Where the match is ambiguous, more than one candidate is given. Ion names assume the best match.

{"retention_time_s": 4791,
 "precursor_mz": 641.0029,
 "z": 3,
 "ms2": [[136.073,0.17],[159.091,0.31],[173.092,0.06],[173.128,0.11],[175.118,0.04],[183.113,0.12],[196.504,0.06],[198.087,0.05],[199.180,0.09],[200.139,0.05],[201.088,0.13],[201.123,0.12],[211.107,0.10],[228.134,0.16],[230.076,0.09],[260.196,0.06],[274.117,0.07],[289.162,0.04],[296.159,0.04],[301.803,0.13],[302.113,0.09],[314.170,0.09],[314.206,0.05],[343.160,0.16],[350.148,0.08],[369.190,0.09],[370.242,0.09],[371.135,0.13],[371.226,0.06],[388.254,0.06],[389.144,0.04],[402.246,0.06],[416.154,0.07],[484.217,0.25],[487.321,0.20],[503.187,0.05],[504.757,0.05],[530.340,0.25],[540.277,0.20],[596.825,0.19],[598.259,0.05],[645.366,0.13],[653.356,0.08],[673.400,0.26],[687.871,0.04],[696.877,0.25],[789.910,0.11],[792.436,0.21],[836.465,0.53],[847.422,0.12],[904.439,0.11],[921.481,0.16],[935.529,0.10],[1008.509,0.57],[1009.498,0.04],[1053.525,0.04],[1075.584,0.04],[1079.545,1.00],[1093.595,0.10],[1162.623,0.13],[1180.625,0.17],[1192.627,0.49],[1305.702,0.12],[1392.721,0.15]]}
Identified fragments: 175.118 -> y1 | 289.162 -> y2 | 402.246 -> y3 | 530.340 -> y4 | 645.366 -> y5 | 792.436 -> y6 | 921.481 -> y7 | 1008.509 -> y8 | 504.757 -> y8(2+) | 1079.545 -> y9 | 540.277 -> y9(2+) | 1192.627 -> y10 | 596.825 -> y10(2+) | 1305.702 -> y11 | 653.356 -> y11(2+) | 1392.721 -> y12 | 696.877 -> y12(2+) | 789.910 -> y13(2+) | 847.422 -> y14(2+) | 904.439 -> y15(2+) | 228.134 -> b2 | 343.160 -> b3 | 687.871 -> y12-18(2+) | 211.107 -> b2-17 | 598.259 -> b5-18 | 200.139 -> a2 | 173.128 -> internal-SL-28 | 183.113 -> internal-SL-18 | 201.123 -> internal-SL | 230.076 -> internal-ND | 274.117 -> internal-WS | 302.113 -> internal-DW | 314.206 -> internal-SLI | 371.135 -> internal-DWS-18 | 389.144 -> internal-DWS | 416.154 -> internal-NDW | 503.187 -> internal-NDWS | 159.091 -> imm(W)
ID: INDWSLIASEFDKLNR, 90%
Modified residues: none
Chemical formula: C86H133N23O27
Calculated monoisotopic mass: 1919.9741 Da
Mass error: +6.6 ppm
Cleavages seen: 15 of 15
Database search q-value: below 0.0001
Source protein: Eukaryotic translation initiation factor 3 subunit C (NIP1, A0A8S8ZJD4)
Residues: 119-134

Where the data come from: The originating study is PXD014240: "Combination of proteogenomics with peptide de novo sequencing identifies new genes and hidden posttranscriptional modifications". The sample material stems from Sordaria macrospora. Digestion was done with trypsin.